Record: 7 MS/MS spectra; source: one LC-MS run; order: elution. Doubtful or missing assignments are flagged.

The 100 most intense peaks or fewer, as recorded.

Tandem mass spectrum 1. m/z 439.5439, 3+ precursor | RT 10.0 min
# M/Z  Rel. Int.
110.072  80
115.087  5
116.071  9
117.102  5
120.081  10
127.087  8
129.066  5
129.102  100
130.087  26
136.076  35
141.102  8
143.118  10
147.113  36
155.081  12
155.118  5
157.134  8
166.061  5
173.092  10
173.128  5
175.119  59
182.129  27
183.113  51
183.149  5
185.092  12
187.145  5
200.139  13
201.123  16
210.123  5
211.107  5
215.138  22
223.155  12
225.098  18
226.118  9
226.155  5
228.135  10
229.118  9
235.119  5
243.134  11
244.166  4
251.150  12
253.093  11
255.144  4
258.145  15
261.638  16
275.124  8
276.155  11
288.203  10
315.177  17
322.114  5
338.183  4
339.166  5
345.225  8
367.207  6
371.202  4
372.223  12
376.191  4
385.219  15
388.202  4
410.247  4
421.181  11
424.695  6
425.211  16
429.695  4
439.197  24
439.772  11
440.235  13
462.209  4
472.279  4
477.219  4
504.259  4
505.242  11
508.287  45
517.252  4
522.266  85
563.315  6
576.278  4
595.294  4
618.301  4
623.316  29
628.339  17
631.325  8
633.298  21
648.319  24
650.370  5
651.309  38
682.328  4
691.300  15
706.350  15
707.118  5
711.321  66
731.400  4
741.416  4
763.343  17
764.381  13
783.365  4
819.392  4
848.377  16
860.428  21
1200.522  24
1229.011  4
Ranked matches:
1. VQSGPHGGYC[Carbamidomethyl]VR: 0.50
2. something else: 0.50
Precursor neutral mass: 1315.610 Da
Assignments: 110.072 imm H, 136.076 imm Y, 175.119 y1, 200.139 a2, 210.123 b2-H2O, 211.107 b2-NH3, 228.135 b2, 424.695 y7++, 711.321 y6, 848.377 y7, 1200.522 y11-NH3

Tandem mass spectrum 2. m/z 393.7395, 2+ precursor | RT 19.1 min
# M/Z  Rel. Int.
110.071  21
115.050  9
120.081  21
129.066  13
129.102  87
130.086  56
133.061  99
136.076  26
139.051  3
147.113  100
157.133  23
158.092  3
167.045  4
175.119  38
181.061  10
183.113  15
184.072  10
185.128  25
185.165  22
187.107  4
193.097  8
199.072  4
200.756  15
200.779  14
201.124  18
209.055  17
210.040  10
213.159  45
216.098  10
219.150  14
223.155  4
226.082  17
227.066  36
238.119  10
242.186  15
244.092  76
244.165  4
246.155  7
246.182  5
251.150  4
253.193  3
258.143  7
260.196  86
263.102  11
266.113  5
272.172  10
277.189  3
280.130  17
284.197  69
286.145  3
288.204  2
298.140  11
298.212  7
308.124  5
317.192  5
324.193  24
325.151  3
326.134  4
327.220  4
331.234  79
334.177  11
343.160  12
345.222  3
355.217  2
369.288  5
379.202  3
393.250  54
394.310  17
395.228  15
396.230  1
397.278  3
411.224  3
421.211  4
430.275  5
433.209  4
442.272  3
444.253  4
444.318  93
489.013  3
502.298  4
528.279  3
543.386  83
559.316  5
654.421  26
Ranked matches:
1. DQVLALK: 0.85
2. something else: 0.15
Calculated mass: 785.4647 Da | Backbone bonds with an ion: 5 of 6 | Precursor neutral mass: 785.464 Da
Assignments: 129.102 y1-H2O, 130.086 y1-NH3, 147.113 y1, 157.133 int(LA-CO), 185.128 int(LA), 185.165 int(VL-CO), 213.159 int(VL), 216.098 a2, 226.082 b2-H2O, 227.066 b2-NH3, 242.186 y2-H2O, 244.092 b2, 260.196 y2, 284.197 int(VLA), 298.212 int(LAL), 325.151 b3-H2O, 326.134 b3-NH3, 331.234 y3, 343.160 b3, 397.278 int(VLAL), 444.318 y4, 543.386 y5, 654.421 y6-NH3

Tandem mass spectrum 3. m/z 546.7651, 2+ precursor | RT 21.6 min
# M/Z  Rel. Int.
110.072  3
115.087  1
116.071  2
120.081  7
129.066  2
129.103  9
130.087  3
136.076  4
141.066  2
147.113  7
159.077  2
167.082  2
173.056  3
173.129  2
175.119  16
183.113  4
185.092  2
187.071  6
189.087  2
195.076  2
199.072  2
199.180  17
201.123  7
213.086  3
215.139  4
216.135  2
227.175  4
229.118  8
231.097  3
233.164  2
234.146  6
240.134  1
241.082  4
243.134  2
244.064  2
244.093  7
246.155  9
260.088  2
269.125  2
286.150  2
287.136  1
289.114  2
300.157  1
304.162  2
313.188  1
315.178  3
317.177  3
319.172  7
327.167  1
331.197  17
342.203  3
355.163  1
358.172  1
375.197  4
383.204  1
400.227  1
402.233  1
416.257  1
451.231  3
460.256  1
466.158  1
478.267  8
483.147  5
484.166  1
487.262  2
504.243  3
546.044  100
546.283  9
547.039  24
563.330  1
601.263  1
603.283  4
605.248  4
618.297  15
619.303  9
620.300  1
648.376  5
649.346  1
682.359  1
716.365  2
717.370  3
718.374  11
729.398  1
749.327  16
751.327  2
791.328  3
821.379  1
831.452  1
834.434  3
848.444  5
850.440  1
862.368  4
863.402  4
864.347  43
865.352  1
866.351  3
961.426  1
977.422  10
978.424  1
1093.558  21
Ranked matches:
1. EEGEGIFPSK: 0.95
Calculated mass: 1091.5135 Da | Backbone bonds with an ion: 6 of 9 | Precursor neutral mass: 1091.516 Da
Assignments: 120.081 imm F, 129.103 y1-H2O, 130.087 y1-NH3, 147.113 y1, 216.135 y2-H2O, 231.097 a2, 234.146 y2, 241.082 b2-H2O, 313.188 y3-H2O, 331.197 y3, 460.256 y4-H2O, 478.267 y4, 484.166 b5-H2O, 648.376 y6, 834.434 y8

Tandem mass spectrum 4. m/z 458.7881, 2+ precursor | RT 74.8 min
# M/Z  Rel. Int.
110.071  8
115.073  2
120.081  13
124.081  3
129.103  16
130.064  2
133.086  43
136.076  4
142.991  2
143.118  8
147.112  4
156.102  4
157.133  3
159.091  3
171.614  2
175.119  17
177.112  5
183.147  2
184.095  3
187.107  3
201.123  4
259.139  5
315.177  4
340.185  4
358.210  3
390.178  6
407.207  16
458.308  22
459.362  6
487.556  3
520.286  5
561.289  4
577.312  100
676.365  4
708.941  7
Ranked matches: unknown
Precursor neutral mass: 915.562 Da

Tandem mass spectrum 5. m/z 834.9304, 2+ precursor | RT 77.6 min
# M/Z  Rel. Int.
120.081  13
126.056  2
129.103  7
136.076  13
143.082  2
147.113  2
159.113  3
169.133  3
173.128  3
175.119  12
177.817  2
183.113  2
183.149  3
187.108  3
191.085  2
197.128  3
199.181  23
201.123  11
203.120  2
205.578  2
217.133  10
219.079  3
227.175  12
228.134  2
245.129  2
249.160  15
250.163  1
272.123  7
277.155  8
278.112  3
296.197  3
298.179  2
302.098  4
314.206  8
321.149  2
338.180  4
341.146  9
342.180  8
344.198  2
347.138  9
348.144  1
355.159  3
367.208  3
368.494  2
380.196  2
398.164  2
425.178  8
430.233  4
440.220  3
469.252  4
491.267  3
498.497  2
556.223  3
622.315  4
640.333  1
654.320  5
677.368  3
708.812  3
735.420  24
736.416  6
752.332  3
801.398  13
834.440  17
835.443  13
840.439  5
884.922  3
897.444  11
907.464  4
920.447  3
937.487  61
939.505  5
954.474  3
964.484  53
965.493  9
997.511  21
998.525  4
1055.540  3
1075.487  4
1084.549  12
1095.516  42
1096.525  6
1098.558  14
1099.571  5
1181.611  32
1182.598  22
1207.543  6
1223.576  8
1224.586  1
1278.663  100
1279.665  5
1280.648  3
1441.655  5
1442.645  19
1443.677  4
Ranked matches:
1. IYNPPFPYFQNLR: 0.98
Calculated mass: 1667.8460 Da | Backbone bonds with an ion: 8 of 12 | Precursor neutral mass: 1667.846 Da
Assignments: 120.081 imm F, 136.076 imm Y, 175.119 y1, 249.160 a2, 250.163 a2 iso1, 277.155 b2, 342.180 int(PPF), 469.252 y7++, 677.368 y5, 840.439 y6, 937.487 y7, 1084.549 y8, 1181.611 y9, 1278.663 y10, 1279.665 y10 iso1

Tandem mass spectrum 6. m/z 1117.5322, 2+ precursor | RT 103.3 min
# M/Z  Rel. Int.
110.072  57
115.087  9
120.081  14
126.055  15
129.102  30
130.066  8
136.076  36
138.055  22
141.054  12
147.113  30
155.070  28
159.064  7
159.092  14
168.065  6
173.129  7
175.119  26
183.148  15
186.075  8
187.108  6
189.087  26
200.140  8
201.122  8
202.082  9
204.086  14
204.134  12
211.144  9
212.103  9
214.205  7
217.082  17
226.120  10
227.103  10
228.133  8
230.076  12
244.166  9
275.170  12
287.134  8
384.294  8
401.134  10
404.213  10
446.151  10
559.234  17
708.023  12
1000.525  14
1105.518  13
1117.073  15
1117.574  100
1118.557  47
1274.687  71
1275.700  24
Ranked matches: no confident match
Precursor neutral mass: 2233.050 Da

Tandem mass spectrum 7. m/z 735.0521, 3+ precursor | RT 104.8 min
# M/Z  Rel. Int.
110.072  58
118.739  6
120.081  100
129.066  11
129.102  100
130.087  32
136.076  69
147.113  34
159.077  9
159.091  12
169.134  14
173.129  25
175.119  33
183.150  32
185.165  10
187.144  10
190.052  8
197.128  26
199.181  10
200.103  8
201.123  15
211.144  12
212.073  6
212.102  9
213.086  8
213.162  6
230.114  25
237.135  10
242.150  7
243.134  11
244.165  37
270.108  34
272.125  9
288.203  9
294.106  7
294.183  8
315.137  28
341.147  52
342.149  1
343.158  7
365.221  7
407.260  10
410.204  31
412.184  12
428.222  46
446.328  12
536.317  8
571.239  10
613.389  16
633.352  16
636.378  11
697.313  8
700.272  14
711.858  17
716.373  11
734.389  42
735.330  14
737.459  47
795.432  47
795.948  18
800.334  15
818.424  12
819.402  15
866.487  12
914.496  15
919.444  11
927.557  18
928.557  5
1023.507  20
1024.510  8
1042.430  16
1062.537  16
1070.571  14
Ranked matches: no confident match
Precursor neutral mass: 2202.134 Da

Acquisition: Sample origin: Apis mellifera. The study asks why honey bees selected for royal jelly production raise far more queens, focusing on sensory differences in nurse bees. Antennal proteomes of nurse bees from unselected Italian bees and royal jelly bees (3 colonies each) were compared by label-free quantification. The protease used was trypsin. Acquisition was done on Q Exactive.